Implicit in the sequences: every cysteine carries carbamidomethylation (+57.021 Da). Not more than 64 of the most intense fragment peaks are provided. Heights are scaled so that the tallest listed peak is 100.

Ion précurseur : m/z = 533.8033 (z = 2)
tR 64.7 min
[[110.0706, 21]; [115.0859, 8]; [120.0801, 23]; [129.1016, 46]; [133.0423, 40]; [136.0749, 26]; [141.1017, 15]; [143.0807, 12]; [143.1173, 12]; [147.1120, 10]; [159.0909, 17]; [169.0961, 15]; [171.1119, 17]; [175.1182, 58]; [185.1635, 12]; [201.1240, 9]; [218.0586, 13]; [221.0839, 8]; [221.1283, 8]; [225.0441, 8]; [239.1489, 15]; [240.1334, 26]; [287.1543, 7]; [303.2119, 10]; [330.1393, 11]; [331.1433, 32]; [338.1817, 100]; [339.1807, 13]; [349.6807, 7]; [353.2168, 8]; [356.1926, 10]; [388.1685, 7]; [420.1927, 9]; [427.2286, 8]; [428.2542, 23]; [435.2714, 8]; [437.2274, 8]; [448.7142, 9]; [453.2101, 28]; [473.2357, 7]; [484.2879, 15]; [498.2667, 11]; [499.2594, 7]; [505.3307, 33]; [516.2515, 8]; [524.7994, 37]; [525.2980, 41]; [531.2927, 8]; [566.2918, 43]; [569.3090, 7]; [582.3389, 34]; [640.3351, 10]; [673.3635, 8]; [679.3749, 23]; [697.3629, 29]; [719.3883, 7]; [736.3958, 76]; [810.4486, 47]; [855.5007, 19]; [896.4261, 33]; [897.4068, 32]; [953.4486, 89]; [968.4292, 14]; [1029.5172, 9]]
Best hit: QKLDFFIR
Confidence in the match: 99%
Also possible: none
PTMs: none
Chemical formula: C51H79N13O12
Calculated monoisotopic mass: 1065.5971 Da
Cleavages seen: 5 of 7
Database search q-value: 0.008
Observed mass: 1065.592 Da
Annotated peaks:
Imm-F 120.0801
y1 175.1182
b2-H2O 239.1489
b2-NH3 240.1334
b3-NH3 353.2168
y3 435.2714
precursor-H2O++ 524.7994
precursor-H2O++ isotope 525.2980
y4 582.3389
y5 697.3629
y6 810.4486
Apparently also in the isolation window: LGCGLLDYR, charge 2, m/z 533.77; its peaks: b2 171.1119, b3 331.1433, y2 338.1817, y3 453.2101, y4 566.2918, y5 679.3749, y6 736.3958, y7 896.4261, y8 953.4486

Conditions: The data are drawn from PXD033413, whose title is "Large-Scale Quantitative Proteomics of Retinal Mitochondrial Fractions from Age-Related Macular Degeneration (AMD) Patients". The material is from Homo sapiens. Sample details: material: retinal pigment epithelium, organelle-enriched fraction; clinical group: early AMD (Minnesota Grading System stage 2). The enzyme used for digestion was trypsin. Data were collected on Orbitrap Fusion Lumos.